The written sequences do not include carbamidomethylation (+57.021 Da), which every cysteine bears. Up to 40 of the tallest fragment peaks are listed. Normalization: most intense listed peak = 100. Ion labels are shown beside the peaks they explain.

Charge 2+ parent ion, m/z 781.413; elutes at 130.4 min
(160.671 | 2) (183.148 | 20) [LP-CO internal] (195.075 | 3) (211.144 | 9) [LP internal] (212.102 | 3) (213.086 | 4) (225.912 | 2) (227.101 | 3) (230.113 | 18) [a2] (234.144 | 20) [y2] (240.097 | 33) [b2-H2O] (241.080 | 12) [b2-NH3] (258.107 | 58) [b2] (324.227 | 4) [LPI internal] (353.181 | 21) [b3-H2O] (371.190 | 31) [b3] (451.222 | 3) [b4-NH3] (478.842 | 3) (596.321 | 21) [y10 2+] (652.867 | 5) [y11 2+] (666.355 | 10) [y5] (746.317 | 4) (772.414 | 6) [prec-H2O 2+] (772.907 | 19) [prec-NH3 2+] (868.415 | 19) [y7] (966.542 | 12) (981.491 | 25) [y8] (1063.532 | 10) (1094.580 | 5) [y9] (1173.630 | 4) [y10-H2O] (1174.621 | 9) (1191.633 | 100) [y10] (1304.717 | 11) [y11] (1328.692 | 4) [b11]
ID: QELPILSDRFESK
Confidence in the match: 99%
Chemical formula: C69H112N18O23
Share of listed intensity explained: 89%

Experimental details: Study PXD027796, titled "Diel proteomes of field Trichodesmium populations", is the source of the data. Protein cleavage by trypsin. The mass spectrometer was Q Exactive HF.